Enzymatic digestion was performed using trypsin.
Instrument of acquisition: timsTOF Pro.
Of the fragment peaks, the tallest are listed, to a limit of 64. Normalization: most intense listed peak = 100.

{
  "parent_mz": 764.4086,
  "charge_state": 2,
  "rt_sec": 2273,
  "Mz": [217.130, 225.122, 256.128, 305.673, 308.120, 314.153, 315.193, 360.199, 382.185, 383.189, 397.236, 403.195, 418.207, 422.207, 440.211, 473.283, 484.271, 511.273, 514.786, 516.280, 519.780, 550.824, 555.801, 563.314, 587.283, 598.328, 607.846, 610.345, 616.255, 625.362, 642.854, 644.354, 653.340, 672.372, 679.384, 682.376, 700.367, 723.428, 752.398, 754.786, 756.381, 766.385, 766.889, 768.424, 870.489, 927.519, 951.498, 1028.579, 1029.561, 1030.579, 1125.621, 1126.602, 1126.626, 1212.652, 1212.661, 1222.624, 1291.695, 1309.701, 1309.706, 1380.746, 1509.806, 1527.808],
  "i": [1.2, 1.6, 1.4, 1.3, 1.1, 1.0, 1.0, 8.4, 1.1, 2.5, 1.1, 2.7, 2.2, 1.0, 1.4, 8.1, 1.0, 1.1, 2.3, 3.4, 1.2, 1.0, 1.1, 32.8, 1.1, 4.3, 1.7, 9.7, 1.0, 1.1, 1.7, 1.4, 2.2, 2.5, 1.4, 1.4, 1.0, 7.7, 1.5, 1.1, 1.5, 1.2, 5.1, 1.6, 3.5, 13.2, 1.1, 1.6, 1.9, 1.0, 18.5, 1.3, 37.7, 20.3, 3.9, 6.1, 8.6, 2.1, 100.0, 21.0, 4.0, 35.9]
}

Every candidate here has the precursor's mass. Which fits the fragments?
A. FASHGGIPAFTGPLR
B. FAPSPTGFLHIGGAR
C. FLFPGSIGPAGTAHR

Candidate B. A count of matched b and y ions gives 3 for A, 14 for B and 3 for C.

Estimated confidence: confident, 99%
Peak labels: prec = 1527.808, y(11)^2 = 563.314, y(14) = 1380.746, y(12) = 1212.652, y(11) = 1125.621, y(9) = 927.519, y(6) = 610.345, y(13)-H2O = 1291.695, y(4) = 360.199, y(5) = 473.283, y(7) = 723.428, y(8) = 870.489, int(PTGFL) = 516.280, b(4) = 403.195, y(10)^2 = 514.786, int(PTGFLH) = 653.340, y(13) = 1309.701, y(10) = 1028.579, int(APS) = 256.128, int(PSPTGF) = 587.283